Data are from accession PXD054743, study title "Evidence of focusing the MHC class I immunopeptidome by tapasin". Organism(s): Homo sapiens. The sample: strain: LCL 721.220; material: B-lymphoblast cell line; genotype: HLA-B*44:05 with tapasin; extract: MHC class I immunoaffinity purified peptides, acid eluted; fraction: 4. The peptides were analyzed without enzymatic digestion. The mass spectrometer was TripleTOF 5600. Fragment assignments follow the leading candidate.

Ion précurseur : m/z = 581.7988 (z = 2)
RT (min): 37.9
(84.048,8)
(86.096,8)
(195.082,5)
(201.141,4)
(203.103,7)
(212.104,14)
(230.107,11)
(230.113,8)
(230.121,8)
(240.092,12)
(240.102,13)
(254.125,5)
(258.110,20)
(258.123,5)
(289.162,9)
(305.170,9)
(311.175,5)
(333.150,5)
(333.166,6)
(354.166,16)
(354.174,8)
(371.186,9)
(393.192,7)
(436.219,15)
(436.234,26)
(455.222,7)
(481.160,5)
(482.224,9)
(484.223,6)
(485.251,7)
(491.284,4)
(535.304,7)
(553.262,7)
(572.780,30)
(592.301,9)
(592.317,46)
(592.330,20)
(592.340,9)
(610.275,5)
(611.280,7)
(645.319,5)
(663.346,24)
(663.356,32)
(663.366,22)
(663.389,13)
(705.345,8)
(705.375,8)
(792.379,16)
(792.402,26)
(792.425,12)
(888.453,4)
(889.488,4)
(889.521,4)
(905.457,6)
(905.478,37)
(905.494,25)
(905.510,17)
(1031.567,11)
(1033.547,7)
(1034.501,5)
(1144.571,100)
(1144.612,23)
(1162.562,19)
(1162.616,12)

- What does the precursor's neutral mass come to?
  It is 1161.583 Da, since (m/z − 1.00728) × 2 gives that value.

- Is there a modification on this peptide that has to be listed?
  No reportable modification.

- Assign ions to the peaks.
  86.096 -> immonium L/I | 230.113 -> a2 | 240.102 -> b2-H2O | 258.110 -> b2 | 354.166 -> b3-NH3 | 371.186 -> b3 | 436.234 -> y4 | 482.224 -> b4-H2O | 535.304 -> y5 | 553.262 -> b5-H2O | 572.780 -> prec-H2O++ | 592.317 -> y6 | 610.275 -> b6-H2O | 663.356 -> y7 | 792.402 -> y8 | 888.453 -> y9-NH3 | 905.478 -> y9

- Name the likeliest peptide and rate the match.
  QELEAGVGGRF (very high)

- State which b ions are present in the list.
  b2 and b3.